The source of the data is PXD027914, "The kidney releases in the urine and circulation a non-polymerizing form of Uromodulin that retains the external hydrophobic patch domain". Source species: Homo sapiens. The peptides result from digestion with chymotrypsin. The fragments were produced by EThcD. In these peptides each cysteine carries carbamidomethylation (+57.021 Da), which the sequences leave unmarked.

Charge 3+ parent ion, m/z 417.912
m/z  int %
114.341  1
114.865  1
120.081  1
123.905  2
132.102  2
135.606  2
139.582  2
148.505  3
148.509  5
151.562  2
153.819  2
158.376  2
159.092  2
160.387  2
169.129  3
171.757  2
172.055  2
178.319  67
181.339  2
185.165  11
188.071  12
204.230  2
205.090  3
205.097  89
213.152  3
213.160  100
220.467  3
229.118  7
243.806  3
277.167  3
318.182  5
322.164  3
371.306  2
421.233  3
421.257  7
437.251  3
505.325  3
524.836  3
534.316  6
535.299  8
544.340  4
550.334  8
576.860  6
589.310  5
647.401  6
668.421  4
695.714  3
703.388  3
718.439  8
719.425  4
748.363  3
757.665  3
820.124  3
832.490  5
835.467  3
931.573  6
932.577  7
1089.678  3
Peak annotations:
- imm. F, 120.081
- z2, 322.164
- z3, 421.233
- c3, 421.257
- y3, 437.251
- z4, 534.316
- c4, 535.299
- c9 2+, 544.340
- y4, 550.334
- b5, 589.310
- z5, 647.401
- z6, 718.439
- c6, 719.425
- c8, 931.573
- c8 isotope, 932.577
Putative peptide: KFQNALLVRY (confident)
Modified residues: none
Chemical formula: C59H94N16O14
Calculated monoisotopic mass: 1250.7135 Da
Intensity explained: 17%
Cleavages seen: 7 of 9
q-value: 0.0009
Species: Homo sapiens
Observed mass: 1250.714 Da
Residues the ladder does not order: K1-Q3